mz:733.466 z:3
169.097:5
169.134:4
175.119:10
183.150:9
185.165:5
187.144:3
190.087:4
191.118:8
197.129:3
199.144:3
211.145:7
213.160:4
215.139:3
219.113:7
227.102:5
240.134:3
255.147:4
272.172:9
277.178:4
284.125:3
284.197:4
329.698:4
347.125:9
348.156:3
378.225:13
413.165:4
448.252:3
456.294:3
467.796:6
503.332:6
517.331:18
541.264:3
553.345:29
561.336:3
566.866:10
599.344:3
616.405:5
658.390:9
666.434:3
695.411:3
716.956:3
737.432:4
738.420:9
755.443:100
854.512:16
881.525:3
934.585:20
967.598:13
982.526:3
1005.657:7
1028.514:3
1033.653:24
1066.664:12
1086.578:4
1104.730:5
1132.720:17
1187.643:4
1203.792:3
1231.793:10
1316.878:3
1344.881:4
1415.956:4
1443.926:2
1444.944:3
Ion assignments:
mz,ion
175.119,y(1)
448.252,y(4)
561.336,y(5)
658.390,y(6)
329.698,y(6)²⁺
755.443,y(7)
378.225,y(7)²⁺
854.512,y(8)
967.598,y(9)
1066.664,y(10)
284.197,b(3)
934.585,b(9)
467.796,b(9)²⁺
1033.653,b(10)
517.331,b(10)²⁺
1132.720,b(11)
566.866,b(11)²⁺
1231.793,b(12)
616.405,b(12)²⁺
1344.881,b(13)
737.432,y(7)-H2O
738.420,y(7)-NH3
1005.657,a(10)
1104.730,a(11)
1203.792,a(12)
1316.878,a(13)
169.134,int(VP-CO)
183.150,int(PL-CO)
185.165,int(VL-CO)
197.129,int(VP)
199.144,int(VV)
211.145,int(PL)
213.160,int(VL)
Candidate peptides:
1) GLLIRPLGNVVVLVPPLSVSR, almost certain, 99%
Formula: C102H180N28O25 | Calculated monoisotopic mass: 2197.3674 Da | Explained intensity: 71% | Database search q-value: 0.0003 | Protein match: Adenosylmethionine-8-amino-7-oxononanoate aminotransferase (bioA, A0A0K2GFS8) | Location: 415-435 | Organism: Nitrospira moscoviensis | Neutral mass: 2197.376 Da | Order not shown by the fragments: G1-L3, I4-N9, S18-S20

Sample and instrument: The sample was sourced from Nitrospira moscoviensis. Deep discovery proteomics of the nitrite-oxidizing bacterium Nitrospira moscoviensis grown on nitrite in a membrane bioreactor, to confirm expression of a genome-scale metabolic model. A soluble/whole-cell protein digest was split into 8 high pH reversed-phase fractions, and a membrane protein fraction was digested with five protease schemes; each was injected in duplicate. Sample conditions: strain: M-1; genome: NZ_CP011801.1; material: cells; medium: NOB mineral salts medium with nitrite; setting: membrane bioreactor, steady state; extract: membrane protein fraction (DDM solubilised). Digestion protease: trypsin. Acquired on Q Exactive.